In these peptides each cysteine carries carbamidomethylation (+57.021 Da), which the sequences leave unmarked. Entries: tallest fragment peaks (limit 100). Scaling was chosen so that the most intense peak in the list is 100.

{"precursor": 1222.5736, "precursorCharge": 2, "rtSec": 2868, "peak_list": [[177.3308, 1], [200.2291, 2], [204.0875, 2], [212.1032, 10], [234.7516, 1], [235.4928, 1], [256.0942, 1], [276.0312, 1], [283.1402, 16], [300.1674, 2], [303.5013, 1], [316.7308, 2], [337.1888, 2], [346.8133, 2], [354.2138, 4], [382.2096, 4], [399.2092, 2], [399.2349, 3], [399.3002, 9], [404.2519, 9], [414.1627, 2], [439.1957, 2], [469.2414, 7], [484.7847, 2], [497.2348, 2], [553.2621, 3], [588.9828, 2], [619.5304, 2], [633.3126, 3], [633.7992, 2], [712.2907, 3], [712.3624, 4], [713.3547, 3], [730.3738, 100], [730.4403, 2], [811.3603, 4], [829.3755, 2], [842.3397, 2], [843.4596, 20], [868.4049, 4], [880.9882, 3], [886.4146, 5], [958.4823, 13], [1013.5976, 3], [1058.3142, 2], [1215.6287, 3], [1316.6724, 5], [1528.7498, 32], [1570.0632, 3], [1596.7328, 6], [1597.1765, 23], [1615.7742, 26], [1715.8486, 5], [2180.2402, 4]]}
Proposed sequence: GSESSPNAVSPDTASVDIPNDGLSK
Confidence: probable
PTMs: none; Theoretical neutral mass: 2443.1351 Da; Mass error: -1.0 ppm; Order taken from the database: G1-V9, P11-D12, A14-V16, N20-D21, G22-K25
What each peak is: y7 = 730.3738, y15 = 1528.7498, y16 = 1615.7742, y8 = 843.4596, internal PNA = 283.1402, y9 = 958.4823, internal PN = 212.1032, y4 = 404.2519, internal PNAVS = 469.2414, y13 = 1316.6724, y7-H2O = 712.3624, b9-H2O = 811.3603, internal PNAV = 382.2096, b8-H2O = 712.2907, y12 = 1215.6287, y7-NH3 = 713.3547, y6 = 633.3126, b9 = 829.3755, internal PNDGL = 497.2348, b3-H2O = 256.0942

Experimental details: The sample is from Schistosoma mansoni. Recorded for this sample: material: esophageal fragment; time: adult, 45 days after mouse infection. Protease: trypsin.